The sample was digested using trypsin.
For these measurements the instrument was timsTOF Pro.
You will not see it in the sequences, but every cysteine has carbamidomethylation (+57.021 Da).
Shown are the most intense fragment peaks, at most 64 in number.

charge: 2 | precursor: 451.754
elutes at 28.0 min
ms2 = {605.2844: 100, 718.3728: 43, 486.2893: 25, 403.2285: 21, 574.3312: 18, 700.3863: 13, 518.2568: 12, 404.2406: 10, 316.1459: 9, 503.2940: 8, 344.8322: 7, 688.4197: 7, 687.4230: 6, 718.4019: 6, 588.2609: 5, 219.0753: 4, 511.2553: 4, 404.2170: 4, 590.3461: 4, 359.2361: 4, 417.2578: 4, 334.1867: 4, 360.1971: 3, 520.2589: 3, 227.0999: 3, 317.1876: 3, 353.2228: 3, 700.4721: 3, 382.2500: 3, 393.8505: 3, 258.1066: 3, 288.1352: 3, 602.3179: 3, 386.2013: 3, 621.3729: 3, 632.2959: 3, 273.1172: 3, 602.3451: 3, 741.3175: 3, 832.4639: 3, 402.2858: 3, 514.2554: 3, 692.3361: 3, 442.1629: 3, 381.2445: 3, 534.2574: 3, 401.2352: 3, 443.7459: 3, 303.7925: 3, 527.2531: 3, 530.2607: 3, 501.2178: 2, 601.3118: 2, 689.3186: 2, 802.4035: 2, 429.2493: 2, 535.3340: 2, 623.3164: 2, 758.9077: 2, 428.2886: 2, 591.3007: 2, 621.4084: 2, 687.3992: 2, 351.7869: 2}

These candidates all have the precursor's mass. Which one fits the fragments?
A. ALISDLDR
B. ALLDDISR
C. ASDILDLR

Best fit: A
In terms of matched b and y ions, the counts are 4 for A, 2 for B and 1 for C.

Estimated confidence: probable, 90%
Peak labels:
y5	605.2844
y6	718.3728
y3	403.2285
y4	518.2568
y5-NH3	588.2609
y3-NH3	386.2013
y2-NH3	273.1172